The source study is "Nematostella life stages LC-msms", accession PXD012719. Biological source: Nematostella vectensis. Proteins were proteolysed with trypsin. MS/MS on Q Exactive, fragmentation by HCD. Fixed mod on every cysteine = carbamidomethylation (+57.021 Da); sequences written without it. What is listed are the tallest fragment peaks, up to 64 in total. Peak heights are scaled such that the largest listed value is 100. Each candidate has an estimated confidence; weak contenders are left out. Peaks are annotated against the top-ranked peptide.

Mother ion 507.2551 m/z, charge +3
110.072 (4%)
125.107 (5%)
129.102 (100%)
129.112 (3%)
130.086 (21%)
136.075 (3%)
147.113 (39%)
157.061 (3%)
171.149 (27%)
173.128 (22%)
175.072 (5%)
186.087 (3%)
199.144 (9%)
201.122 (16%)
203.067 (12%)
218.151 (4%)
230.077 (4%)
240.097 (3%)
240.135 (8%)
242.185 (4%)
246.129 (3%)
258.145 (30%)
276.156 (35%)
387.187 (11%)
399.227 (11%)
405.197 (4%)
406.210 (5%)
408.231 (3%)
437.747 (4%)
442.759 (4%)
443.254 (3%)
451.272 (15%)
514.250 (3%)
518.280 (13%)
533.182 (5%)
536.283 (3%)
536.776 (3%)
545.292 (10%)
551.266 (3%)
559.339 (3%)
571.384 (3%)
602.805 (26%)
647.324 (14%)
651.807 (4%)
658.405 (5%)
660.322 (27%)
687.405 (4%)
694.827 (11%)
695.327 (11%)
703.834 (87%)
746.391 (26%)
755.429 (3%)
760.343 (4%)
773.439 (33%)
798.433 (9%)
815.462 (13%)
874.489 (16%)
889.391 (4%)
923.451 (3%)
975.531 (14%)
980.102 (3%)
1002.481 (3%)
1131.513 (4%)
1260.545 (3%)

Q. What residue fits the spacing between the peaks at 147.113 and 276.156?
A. Here the gap is 129.043, a match for glutamate (E) with its residue mass of 129.043.

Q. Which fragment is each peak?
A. y1-H2O = 129.102; y12++ = 703.834; y1 = 147.113; y2 = 276.156; y2-H2O = 258.145; y11++ = 660.322; y10++ = 602.805; y6 = 746.391; a2 = 173.128; y1-NH3 = 130.086; b2 = 201.122; y7 = 874.489; y5 = 647.324; y8 = 975.531; y4 = 518.280; SD internal = 203.067; y12-NH3++ = 695.327; y3-H2O = 387.187; y12-H2O++ = 694.827; y9++ = 545.292; SD-CO internal = 175.072; y11-NH3++ = 651.807; y3 = 405.197; y7++ = 437.747; DN internal = 230.077; y9-H2O++ = 536.283; y9-NH3++ = 536.776; b9 = 1002.481

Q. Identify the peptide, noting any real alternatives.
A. LSDDNTKVELEEK
Match confidence: firm, 99%